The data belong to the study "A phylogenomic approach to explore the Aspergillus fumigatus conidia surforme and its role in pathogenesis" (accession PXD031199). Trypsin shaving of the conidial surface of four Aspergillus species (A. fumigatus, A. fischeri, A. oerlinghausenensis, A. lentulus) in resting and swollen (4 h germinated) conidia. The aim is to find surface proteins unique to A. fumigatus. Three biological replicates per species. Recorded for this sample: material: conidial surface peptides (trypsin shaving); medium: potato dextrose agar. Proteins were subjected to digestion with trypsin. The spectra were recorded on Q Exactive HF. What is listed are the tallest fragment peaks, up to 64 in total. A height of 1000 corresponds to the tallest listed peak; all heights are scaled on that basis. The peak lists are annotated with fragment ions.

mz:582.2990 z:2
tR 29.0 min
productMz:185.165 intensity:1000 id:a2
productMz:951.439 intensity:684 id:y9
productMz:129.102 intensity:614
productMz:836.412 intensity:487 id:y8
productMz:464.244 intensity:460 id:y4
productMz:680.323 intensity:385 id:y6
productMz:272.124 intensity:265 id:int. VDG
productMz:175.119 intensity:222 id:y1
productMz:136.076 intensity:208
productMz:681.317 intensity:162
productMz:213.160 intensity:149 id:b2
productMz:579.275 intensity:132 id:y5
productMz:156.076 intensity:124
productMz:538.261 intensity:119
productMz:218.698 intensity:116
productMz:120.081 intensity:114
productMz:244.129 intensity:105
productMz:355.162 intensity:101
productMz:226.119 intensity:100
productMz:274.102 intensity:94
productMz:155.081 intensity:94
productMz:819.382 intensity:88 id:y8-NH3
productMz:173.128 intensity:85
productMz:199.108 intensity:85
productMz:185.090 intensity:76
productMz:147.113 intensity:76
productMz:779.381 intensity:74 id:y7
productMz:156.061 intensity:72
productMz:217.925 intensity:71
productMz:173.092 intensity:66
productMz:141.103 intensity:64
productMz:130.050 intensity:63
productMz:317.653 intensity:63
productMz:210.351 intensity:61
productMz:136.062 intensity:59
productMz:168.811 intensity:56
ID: LVDGVTDTTSR (prob. 99%)
Modifications: none
Molecular formula: C47H82N14O20
Monoisotopic mass: 1162.5830 Da
Mass error: +0.4 ppm
Matched intensity: 58%
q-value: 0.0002
Stretches of unproven order: L1-V2, T8-S10